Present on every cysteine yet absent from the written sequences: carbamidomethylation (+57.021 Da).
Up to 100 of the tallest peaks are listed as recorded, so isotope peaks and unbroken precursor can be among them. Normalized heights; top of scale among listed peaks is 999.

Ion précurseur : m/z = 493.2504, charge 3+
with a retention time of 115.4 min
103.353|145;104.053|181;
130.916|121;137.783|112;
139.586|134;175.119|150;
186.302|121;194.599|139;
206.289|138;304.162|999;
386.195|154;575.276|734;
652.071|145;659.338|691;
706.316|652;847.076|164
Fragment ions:
175.12,y1 +R
304.16,y2 +E
575.28,y5 +GVD
706.32,y6 +M
659.34,b6
104.05,imm M
Possible sequences: {"DPFSVLIMGVDER": "fairly confident"}
Molecular formula: C65H104N16O21S
Mass error: +0.7 ppm
Matched intensity: 71%
Backbone bonds with an ion: 5 of 12
Observed mass: 1476.729 Da
Order not fixed by the main ion series: D1-L6, G9-D11

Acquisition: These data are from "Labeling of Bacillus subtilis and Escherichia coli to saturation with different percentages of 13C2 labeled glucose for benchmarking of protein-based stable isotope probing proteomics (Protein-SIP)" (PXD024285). Species listed for the study: Escherichia coli and Bacillus subtilis subsp. subtilis 6051-HGW. Digestion protease: trypsin. The fragmentation method was HCD, and the measurements were made on Q Exactive Plus.